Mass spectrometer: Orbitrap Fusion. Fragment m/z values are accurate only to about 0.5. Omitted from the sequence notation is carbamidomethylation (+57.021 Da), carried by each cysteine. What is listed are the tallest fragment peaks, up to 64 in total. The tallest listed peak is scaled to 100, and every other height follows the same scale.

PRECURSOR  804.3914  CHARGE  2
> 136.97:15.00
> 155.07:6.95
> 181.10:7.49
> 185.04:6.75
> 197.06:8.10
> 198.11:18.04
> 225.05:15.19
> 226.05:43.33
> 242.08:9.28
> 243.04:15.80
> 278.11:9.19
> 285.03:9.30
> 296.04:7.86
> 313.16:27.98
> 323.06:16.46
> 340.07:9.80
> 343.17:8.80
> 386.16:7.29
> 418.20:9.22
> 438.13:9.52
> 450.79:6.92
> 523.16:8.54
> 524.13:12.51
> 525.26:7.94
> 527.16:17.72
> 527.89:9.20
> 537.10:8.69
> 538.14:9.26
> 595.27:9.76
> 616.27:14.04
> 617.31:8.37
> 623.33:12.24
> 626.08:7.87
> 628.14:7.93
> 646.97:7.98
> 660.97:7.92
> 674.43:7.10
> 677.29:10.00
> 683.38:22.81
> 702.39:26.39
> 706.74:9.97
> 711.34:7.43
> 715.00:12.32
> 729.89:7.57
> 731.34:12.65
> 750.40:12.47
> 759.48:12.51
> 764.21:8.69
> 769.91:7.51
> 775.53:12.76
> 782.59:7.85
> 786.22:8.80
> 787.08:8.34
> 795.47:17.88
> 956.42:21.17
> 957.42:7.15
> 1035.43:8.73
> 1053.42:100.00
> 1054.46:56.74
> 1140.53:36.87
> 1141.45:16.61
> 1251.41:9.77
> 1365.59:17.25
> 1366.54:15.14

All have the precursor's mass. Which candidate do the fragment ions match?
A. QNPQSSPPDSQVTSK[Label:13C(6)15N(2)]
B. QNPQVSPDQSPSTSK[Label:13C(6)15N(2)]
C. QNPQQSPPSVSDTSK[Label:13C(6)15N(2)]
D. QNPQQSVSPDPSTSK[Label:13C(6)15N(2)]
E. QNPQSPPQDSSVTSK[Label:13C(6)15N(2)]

Final answer: E, QNPQSPPQDSSVTSK[Label:13C(6)15N(2)]. The matched b and y ions number 11 for A, 10 for B, 10 for C, 11 for D and 13 for E.

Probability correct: 0.99
Annotated peaks:
m/z 136.97: y1-H2O
m/z 155.07: y1
m/z 225.05: b2-H2O or y2-NH3
m/z 226.05: b2-NH3
m/z 242.08: y2
m/z 243.04: b2
m/z 323.06: b3-NH3
m/z 340.07: b3
m/z 343.17: y3
m/z 527.16: a5 or y10^2
m/z 537.10: b5-H2O
m/z 538.14: b5-NH3
m/z 616.27: y6
m/z 674.43: y13-H2O^2
m/z 683.38: y13^2
m/z 731.34: y7
m/z 795.47: p-H2O^2
m/z 956.42: y9
m/z 957.42: y9+i
m/z 1035.43: y10-H2O
m/z 1053.42: y10
m/z 1054.46: y10+i
m/z 1140.53: y11
m/z 1141.45: y11+i
m/z 1365.59: y13